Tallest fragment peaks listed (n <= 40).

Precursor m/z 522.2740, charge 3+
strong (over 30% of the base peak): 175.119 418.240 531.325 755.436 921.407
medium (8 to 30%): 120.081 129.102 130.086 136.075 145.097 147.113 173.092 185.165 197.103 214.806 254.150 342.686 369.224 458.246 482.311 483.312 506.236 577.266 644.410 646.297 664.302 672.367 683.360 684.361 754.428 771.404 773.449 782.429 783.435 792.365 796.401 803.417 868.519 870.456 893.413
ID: GRYEASQELLGSVR
Reliability: 99%
Calculated monoisotopic mass: 1563.8005 Da
Matched intensity: 50%
Backbone bonds with an ion: 7 of 13
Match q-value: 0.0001
From protein: Rootletin (Crocc, Q8CJ40)
Species: Mus musculus
Order not fixed by the main ion series: G1-E4, A5-S6, G11-V13
Fragment assignments: 175.119: y1 | 418.240: y4 | 531.325: y5 | 644.410: y6 | 773.449: y7 | 506.236: b4 | 664.302: b6 | 792.365: b7 | 921.407: b8 | 755.436: y7-H2O | 197.103: b2-NH3 | 646.297: b6-H2O | 893.413: a8 | 136.075: immonium Y

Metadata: Organisms in this study: Bos taurus and Mus musculus. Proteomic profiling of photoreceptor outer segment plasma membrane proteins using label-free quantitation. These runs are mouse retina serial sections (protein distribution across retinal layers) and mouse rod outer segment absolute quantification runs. Recorded for this sample: material: retina serial section; section number: 6. Enzyme used for proteolysis: trypsin. Fragmentation by HCD; spectra measured on Q Exactive HF.